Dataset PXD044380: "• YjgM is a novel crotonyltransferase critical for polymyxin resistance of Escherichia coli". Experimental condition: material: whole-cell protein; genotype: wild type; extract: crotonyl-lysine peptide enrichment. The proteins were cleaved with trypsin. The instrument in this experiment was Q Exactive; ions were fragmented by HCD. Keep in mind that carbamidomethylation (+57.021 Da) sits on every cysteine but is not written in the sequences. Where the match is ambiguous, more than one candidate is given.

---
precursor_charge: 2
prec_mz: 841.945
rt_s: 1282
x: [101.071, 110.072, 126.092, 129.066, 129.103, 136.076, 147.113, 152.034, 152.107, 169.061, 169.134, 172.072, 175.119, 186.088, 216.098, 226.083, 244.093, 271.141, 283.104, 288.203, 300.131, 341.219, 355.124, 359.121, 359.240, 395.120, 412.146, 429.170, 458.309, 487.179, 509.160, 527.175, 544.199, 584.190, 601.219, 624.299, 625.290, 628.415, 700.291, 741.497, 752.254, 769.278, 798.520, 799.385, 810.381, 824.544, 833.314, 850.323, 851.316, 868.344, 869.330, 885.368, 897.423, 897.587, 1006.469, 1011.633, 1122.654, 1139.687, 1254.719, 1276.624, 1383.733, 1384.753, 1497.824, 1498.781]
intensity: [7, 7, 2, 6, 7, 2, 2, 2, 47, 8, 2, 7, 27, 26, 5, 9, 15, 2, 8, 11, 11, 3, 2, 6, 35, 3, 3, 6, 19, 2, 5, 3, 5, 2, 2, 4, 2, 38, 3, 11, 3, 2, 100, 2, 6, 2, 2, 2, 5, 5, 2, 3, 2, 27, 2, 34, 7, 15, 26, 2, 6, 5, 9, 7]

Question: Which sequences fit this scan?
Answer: GQNEDQNVGIK[+42.0106]VALR (90%)

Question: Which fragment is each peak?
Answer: 175.119 = y1, 288.203 = y2, 359.240 = y3, 458.309 = y4, 628.415 = y5, 741.497 = y6, 798.520 = y7, 897.587 = y8, 1011.633 = y9, 1139.687 = y10, 1254.719 = y11, 186.088 = b2, 300.131 = b3, 429.170 = b4, 544.199 = b5, 885.368 = b8, 1122.654 = y10-17, 169.061 = b2-17, 283.104 = b3-17, 412.146 = b4-17, 527.175 = b5-17, 769.278 = b7-17, 868.344 = b8-17, 216.098 = NE-28 internal, 226.083 = NE-18 internal, 244.093 = NE internal, 271.141 = NVG internal, 341.219 = GIK[+42.0106] internal, 359.121 = NED internal, 487.179 = QNED internal, 101.071 = immonium Q, 126.092 = immonium K(ac)-17

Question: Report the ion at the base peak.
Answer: The identity of the m/z 798.520 peak is y7: the last 7 residues (GIKVALR), charge 1+.